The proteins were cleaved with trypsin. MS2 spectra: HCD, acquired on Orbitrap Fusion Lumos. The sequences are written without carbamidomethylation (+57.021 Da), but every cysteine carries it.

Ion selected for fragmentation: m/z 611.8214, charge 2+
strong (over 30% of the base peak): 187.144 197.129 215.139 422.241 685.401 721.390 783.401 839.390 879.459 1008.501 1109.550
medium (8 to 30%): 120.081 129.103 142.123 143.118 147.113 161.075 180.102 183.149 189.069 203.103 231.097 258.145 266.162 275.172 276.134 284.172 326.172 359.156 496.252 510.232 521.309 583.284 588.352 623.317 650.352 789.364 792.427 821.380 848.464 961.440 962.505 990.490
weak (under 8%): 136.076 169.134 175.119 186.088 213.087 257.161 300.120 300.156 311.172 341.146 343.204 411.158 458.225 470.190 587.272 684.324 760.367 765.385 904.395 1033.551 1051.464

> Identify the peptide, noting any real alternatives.
ITESAAEVFQK
Probability: 99%

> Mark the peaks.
[(120.08, "immonium F"), (129.10, "y1-H2O"), (147.11, "y1"), (187.14, "a2"), (197.13, "b2-H2O"), (203.10, "int. TE-CO"), (213.09, "int. TE-H2O"), (215.14, "b2"), (231.10, "int. TE"), (257.16, "y2-H2O"), (258.15, "y2-NH3"), (275.17, "y2"), (276.13, "int. FQ"), (300.16, "int. AEV"), (326.17, "b3-H2O"), (359.16, "int. ESAA"), (422.24, "y3"), (521.31, "y4"), (650.35, "y5"), (684.32, "b7-H2O"), (721.39, "y6"), (792.43, "y7"), (879.46, "y8"), (990.49, "y9-H2O"), (1008.50, "y9"), (1109.55, "y10")]